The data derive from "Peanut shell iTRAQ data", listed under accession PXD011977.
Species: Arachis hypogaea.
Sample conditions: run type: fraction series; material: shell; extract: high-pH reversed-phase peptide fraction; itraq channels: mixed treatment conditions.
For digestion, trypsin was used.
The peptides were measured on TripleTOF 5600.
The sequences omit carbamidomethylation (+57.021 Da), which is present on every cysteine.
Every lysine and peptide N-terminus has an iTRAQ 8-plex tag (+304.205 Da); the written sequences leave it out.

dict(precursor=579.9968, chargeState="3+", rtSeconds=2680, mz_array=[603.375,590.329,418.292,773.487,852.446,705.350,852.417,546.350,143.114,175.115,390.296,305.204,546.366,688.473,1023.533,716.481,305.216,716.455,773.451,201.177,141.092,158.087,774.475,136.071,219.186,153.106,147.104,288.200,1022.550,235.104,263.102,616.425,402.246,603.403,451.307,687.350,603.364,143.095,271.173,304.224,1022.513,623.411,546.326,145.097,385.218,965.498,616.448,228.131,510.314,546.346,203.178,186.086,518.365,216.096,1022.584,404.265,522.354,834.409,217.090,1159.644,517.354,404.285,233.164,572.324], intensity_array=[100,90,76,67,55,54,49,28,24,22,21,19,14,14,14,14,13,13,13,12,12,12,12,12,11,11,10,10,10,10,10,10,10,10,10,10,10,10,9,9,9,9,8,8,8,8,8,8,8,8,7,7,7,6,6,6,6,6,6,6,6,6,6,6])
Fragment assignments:
m/z 175.12: y1
m/z 288.20: y2
m/z 402.25: y3
m/z 590.33: y5
m/z 705.35: y6
m/z 852.42: y7
m/z 965.50: y8
m/z 1022.51: y9
m/z 418.29: b1
m/z 546.35: b2
m/z 603.38: b3
m/z 716.46: b4
m/z 773.49: b5
m/z 271.17: y2-NH3
m/z 385.22: y3-NH3
m/z 572.32: y5-H2O
m/z 687.35: y6-H2O
m/z 834.41: y7-H2O
m/z 390.30: a1
m/z 518.37: a2
m/z 186.09: internal QG
m/z 216.10: internal TN
m/z 228.13: internal NL
m/z 235.10: internal FD-CO
m/z 263.10: internal FD
Putative peptide: LQGLGIFDSTNLR
Assignment confidence: high, 99%
Modified residues: only the fixed ones; Formula: C70[13C]7H128N21[15N]O23; Calculated monoisotopic mass: 1736.9728 Da; Precursor mass error: -2.4 ppm; Intensity explained: 59%; Backbone bonds with an ion: 11 of 12; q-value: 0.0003; From protein: Bacterial surface antigen (D15) domain-containing protein (Ahy_B10g102509, A0A444X284); Stretches of unproven order: S9-T10